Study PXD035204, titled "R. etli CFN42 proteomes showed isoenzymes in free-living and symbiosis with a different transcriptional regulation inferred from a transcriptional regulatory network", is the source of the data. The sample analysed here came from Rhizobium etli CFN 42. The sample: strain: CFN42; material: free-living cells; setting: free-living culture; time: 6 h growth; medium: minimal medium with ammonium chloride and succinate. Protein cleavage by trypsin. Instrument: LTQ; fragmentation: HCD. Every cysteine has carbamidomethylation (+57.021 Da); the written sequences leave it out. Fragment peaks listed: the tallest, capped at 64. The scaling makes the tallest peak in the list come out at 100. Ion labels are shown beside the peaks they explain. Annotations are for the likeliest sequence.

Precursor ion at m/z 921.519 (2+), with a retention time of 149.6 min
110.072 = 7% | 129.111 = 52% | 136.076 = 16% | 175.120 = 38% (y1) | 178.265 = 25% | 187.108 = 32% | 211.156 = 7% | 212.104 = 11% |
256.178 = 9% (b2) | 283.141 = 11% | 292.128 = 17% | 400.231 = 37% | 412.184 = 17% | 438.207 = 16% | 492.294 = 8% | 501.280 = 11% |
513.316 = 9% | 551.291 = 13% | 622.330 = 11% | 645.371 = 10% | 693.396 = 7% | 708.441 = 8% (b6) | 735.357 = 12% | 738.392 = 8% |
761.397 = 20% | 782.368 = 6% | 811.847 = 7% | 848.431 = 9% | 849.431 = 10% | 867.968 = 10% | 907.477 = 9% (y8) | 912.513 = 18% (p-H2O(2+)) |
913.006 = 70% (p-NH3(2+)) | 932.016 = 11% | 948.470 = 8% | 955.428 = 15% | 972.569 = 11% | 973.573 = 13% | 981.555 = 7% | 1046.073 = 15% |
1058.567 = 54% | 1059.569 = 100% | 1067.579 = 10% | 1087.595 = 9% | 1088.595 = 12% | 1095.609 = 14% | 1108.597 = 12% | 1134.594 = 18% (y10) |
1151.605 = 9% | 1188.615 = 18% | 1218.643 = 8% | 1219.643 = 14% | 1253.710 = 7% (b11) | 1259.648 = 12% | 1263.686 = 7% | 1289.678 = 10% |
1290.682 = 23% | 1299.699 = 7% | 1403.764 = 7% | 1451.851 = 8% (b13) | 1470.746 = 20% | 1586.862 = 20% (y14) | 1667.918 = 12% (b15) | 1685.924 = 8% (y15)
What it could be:
  RVPLLENLGFNVVSER (good)
Formula: C82H136N24O24; Cleavages seen: 7 of 15; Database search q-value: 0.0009; Protein's organism: Rhizobium etli; Precursor neutral mass: 1841.023 Da; Stretches of unproven order: P3-E6, N7-L8, G9-N11, S14-E15
Looks chimeric with: AALDPNAEPLSPGDFIGR, charge 2, m/z 920.47; its peaks: y4 492.294, y7 761.397, b8 782.368, y8 848.431, y10 1058.567